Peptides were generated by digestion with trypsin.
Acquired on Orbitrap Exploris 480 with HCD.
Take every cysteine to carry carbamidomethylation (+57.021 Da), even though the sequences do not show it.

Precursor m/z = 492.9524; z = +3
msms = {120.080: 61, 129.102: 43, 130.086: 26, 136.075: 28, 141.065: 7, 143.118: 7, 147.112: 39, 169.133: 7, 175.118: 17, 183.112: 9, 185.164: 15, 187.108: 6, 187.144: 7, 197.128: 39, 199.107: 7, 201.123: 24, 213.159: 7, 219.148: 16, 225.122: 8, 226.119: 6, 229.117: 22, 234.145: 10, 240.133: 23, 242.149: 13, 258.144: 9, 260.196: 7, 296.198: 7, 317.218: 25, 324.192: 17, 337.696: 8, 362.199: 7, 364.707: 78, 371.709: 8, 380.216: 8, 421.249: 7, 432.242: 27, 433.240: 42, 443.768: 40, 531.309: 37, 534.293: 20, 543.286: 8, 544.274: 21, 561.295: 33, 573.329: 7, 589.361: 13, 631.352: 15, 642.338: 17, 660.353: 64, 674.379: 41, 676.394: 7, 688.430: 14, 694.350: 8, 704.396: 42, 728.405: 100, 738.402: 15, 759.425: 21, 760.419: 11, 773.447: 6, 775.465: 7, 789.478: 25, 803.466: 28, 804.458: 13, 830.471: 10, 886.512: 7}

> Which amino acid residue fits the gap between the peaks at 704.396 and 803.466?
Observed 99.070, residue mass 99.068, matched to valine (V).

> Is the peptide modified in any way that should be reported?
No modifications to list.

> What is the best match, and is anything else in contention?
{"KEYLLGVLQAQSK": 0.99}

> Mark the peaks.
- 129.102: y(1)-H2O
- 130.086: y(1)-NH3
- 136.075: imm(Y)
- 147.112: y(1)
- 234.145: y(2)
- 240.133: b(2)-H2O
- 258.144: b(2)
- 324.192: b(5)²⁺
- 337.696: y(6)²⁺
- 362.199: y(3)
- 433.240: y(4)
- 534.293: b(4)
- 543.286: y(5)-H2O
- 544.274: y(5)-NH3
- 561.295: y(5)
- 674.379: y(6)
- 704.396: b(6)
- 773.447: y(7)
- 775.465: a(7)
- 803.466: b(7)
- 830.471: y(8)